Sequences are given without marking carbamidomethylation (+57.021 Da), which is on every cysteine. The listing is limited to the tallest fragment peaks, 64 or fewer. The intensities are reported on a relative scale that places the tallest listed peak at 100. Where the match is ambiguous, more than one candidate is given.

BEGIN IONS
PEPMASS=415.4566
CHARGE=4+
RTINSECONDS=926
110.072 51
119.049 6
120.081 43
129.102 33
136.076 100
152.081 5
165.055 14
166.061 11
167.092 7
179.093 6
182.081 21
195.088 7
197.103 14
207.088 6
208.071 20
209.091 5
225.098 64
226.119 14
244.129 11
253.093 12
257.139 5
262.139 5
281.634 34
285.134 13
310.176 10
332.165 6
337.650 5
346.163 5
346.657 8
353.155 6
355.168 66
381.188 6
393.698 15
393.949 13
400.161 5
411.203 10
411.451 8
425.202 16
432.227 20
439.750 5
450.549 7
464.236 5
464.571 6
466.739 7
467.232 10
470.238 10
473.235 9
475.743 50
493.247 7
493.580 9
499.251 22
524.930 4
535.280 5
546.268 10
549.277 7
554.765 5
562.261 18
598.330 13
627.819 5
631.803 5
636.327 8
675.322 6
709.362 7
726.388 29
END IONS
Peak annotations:
110.07 immonium H
120.08 immonium F
136.08 immonium Y
182.08 y1
197.10 a2
207.09 b2-H2O
225.10 b2
244.13 internal DK
253.09 internal HD
257.14 internal FH-CO
281.63 y4²⁺
285.13 internal FH
310.18 y2
346.16 y5-H2O²⁺
346.66 y5-NH3²⁺
353.16 b3
355.17 y5²⁺
381.19 internal HDK
393.70 y12⁴⁺
393.95 y12⁴⁺ 13C
400.16 internal DFH
411.20 precursor-NH3⁴⁺
411.45 precursor-NH3⁴⁺ 13C
425.20 y3
450.55 b11³⁺
466.74 b8-H2O²⁺
467.23 b8-NH3²⁺
470.24 internal RTPD
475.74 b8²⁺
493.25 b12³⁺
493.58 b12³⁺ 13C
549.28 b9²⁺
562.26 y4
675.32 b11²⁺
Possible identities:
1) SHQKRTPDFHDKY: secure, 99%
Chemical formula: C73H107N23O22; Monoisotopic mass: 1657.7961 Da; Precursor mass error: +0.7 ppm; Explained intensity: 69%; Cleavages seen: 8 of 12; From protein: Cytochrome c oxidase subunit 7B, mitochondrial (COX7B, P24311); Residues: 25-37; Species: Homo sapiens; Order not shown by the fragments: K4-D8

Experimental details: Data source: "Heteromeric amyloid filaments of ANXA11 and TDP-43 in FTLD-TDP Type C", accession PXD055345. The sample originates from Homo sapiens. Recorded for this sample: material: prefrontal cortex, sarkosyl-insoluble filament extract; clinical group: FTLD-TDP type C; extract: sarkosyl-insoluble, chymotrypsin digest; fraction: 2. Proteolysis: chymotrypsin. Measured on Q Exactive Plus (HCD).